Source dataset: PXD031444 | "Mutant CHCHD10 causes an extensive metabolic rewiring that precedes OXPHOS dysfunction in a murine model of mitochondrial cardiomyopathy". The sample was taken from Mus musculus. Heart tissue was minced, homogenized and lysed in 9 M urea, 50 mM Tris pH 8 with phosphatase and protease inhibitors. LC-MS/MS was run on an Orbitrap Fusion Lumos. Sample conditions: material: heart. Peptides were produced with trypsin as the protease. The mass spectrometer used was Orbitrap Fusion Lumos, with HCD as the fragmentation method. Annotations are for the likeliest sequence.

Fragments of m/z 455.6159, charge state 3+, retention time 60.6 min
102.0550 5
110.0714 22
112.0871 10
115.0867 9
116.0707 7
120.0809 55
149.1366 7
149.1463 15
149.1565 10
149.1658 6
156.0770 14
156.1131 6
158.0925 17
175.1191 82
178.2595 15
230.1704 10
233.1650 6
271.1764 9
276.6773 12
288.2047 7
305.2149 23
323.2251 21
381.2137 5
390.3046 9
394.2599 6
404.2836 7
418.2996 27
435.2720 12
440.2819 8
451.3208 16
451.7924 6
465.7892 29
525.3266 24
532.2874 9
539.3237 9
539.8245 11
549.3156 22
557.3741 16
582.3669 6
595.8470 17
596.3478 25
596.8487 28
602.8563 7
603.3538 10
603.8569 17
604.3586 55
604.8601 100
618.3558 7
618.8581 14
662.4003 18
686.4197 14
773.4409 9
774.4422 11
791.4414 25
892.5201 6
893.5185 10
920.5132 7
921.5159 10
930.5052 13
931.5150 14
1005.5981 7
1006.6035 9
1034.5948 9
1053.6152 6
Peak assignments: y1 +R at 175.1191, y2 +L at 288.2047, y3 +F at 435.2720, y4 +N at 549.3156, y5 +L at 662.4003, y6 +E at 791.4414, b1 +(+304.21)-L at 418.2996, b5^2 at 465.7892, b6^2 +F at 539.3237, y1-NH3 at 158.0925, y2-NH3 at 271.1764, y4-NH3 at 532.2874, b2-NH3 at 557.3741, b3-NH3 at 686.4197, a1 at 390.3046, immonium E at 102.0550, immonium R-NH3 at 112.0871, immonium F at 120.0809, cleaved tag at 305.2149, b6^2 M+1 at 539.8245
Best candidate: (+304.21)-LRELNFLR
Match confidence: 99%
Mods: a TMTpro tag on the N-terminus
Chemical formula: C56[13C]7H106N16[15N]2O15
Calculated monoisotopic mass: 1363.8261 Da
Precursor mass error: -0.1 ppm
Intensity explained: 40%
Cleavages seen: 7 of 7
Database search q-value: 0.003
Protein's organism: Mus musculus
Measured neutral mass: 1363.826 Da
Residues whose order the peaks leave open: none